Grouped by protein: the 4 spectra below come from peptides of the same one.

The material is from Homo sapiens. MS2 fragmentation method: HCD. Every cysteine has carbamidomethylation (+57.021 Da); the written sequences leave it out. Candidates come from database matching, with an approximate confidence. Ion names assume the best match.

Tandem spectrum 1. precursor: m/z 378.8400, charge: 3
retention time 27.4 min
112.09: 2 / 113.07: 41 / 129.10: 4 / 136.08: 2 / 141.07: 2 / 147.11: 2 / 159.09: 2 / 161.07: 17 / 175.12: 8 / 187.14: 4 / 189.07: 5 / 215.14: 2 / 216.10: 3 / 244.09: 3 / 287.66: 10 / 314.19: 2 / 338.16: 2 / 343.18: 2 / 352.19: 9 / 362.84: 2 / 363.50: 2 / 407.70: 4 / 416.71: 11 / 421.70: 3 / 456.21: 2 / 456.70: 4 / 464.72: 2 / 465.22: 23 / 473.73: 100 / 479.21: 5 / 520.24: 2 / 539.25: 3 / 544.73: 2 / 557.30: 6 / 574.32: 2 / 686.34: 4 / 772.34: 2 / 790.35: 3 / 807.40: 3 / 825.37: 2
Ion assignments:
112.09  Imm-R-NH3
159.09  Imm-W
161.07  a2
175.12  y1
189.07  b2
216.10  internal NE-CO
244.09  internal NE
287.66  y4++
314.19  y2-NH3
343.18  y5-H2O++
352.19  y5++
407.70  y6-H2O++
416.71  y6++
464.72  y7-H2O++
465.22  y7-NH3++
473.73  y7++
539.25  y8++
557.30  y4-NH3
574.32  y4
686.34  y5-NH3
Peptide: GMNEEGWRR
Certainty: near certain, 99%

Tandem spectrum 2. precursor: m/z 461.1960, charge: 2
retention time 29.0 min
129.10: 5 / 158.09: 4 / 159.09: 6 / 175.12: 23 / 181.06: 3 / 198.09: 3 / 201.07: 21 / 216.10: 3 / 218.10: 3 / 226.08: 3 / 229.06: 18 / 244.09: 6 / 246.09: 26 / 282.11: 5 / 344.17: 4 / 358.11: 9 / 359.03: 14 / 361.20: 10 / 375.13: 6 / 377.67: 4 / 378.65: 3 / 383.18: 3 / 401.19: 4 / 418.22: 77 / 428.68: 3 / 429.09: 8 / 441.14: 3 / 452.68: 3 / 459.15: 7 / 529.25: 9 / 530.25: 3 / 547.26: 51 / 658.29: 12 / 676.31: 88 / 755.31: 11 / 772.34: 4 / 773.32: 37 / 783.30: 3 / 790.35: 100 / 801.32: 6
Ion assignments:
158.09  y1-NH3
159.09  Imm-W
175.12  y1
218.10  a2
229.06  b2-NH3
246.09  b2
344.17  y2-NH3
358.11  b3-NH3
361.20  y2
375.13  b3
401.19  y3-NH3
418.22  y3
452.68  parent-NH3++
529.25  y4-H2O
547.26  y4
658.29  y5-H2O
676.31  y5
772.34  y6-H2O
773.32  y6-NH3
790.35  y6
Peptide: MNEEGWR
Certainty: near certain, 99%

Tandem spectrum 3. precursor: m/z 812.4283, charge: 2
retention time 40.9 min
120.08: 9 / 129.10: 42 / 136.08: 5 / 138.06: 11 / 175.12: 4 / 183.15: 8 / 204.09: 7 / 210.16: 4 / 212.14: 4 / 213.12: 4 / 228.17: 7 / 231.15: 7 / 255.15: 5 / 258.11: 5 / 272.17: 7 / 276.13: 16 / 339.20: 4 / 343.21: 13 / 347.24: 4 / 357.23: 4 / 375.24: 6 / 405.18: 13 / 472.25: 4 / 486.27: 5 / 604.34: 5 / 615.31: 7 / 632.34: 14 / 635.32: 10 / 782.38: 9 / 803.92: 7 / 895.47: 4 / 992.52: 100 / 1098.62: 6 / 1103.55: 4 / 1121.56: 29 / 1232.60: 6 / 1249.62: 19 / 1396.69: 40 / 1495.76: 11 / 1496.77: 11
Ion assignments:
120.08  Imm-F
136.08  Imm-Y
175.12  y1
210.16  b2-H2O
228.17  b2
255.15  y2-NH3
258.11  internal QE
272.17  y2
276.13  internal FQ
343.21  y3
347.24  a3
357.23  b3-H2O
375.24  b3
405.18  internal FQE
472.25  y4
486.27  b4-NH3
604.34  a5
615.31  b5-NH3
632.34  b5
635.32  y5
782.38  y6
803.92  parent-NH3++
895.47  y7
992.52  y8
1103.55  y9-H2O
1121.56  y9
1232.60  y10-NH3
1249.62  y10
1396.69  y11
1495.76  y12
1496.77  y12 iso1
Peptide: KVFQEPLFYEAPR
Certainty: near certain, 99%

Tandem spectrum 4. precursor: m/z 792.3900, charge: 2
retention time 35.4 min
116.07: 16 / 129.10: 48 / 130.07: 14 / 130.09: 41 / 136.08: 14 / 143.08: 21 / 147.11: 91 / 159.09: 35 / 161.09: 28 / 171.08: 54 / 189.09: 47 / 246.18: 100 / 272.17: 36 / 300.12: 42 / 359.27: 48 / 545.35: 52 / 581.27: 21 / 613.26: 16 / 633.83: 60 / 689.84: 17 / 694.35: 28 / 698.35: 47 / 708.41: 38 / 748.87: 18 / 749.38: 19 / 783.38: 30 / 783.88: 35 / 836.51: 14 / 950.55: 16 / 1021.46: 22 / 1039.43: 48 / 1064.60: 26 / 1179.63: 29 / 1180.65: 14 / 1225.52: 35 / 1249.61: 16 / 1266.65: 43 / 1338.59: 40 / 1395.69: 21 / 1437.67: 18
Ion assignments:
129.10  y1-H2O
130.09  y1-NH3
136.08  Imm-Y
147.11  y1
159.09  Imm-W
161.09  a2
171.08  b2-H2O
189.09  b2
246.18  y2
300.12  b3-H2O
359.27  y3
545.35  y4
613.26  b10++
633.83  y10++
689.84  y11-NH3++
698.35  y11++
708.41  y5
748.87  y12++
749.38  y12++ iso1
783.38  parent-H2O++
783.88  parent-NH3++
836.51  y6
950.55  y7
1039.43  b9
1064.60  y8
1179.63  y9
1225.52  b10
1266.65  y10
1338.59  b11
1395.69  y11
1437.67  b12
Peptide: STESDNNKYWLVK
Certainty: near certain, 99%

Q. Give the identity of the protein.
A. Procathepsin L (CTSL, P07711).

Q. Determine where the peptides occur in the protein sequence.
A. GMNEEGWRR (41-49), MNEEGWR (42-48), KVFQEPLFYEAPR (104-116), STESDNNKYWLVK (287-299).

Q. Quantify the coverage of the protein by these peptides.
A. 11%, that is 35 of 333 residues.